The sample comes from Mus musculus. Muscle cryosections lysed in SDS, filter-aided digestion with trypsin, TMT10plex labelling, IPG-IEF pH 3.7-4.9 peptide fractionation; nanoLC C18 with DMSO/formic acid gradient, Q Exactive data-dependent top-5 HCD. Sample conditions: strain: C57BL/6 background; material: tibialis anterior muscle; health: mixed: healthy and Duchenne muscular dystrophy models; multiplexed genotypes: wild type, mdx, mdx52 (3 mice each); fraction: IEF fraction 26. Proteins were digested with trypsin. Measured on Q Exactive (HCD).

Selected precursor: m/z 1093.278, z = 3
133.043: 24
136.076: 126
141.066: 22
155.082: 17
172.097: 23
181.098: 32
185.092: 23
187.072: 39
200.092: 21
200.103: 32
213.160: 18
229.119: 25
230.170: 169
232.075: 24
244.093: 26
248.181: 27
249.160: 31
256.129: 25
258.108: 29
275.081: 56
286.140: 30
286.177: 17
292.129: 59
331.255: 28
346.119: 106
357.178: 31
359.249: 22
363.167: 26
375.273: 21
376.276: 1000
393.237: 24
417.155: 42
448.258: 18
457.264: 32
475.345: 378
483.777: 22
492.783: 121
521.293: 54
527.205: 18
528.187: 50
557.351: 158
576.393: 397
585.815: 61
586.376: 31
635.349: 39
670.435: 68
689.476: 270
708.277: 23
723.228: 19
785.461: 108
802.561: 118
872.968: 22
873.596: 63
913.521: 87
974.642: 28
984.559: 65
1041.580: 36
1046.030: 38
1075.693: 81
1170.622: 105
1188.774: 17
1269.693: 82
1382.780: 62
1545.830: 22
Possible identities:
1) (+229.16)-VK(+100.02)LDQAGEVLYQAC(+57.02)NAITTAILTVK(+229.16) (90%)
Molecular formula: C140[13C]8H247N33[15N]2O45S
Monoisotopic mass: 3276.8045 Da
Explained intensity: 91%
Cleavages seen: 20 of 24
Measured neutral mass: 3276.812 Da
Stretches of unproven order: V1-K2, Q12-A13, C14-A16
Peak assignments:
376.276	y_1
576.393	y_3
475.345	y_2
689.476	y_4
230.170	tag ion
557.351	b_2
136.076	immonium Y
492.783	b_6^2
802.561	y_5
785.461	b_4
346.119	int(AC(+57.02)N)
1170.622	b_8
913.521	b_5
1269.693	b_9
1075.693	y_8
670.435	b_3
984.559	b_6
873.596	y_6
1382.780	b_10
585.815	b_8^2
292.129	int(YQ)
275.081	int(C(+57.02)N)
521.293	b_7^2
417.155	int(AC(+57.02)NA)
187.072	int(GE)
635.349	b_9^2
1041.580	b_7
457.264	b_5^2
200.103	int(QA)
586.376	y_9-17^2
357.178	int(LDQ)
286.140	int(GEV)
258.108	int(AGE)
974.642	y_7
244.093	int(DQ)
363.167	int(YQA)
229.119	int(LD)
232.075	int(AC(+57.02))
133.043	immonium C(cam)
393.237	b_4^2
359.249	y_1-17
872.968	b_13^2
483.777	b_6-18^2
1545.830	b_11
213.160	int(VL)
448.258	b_5-18^2
286.177	int(AIT)
1188.774	y_9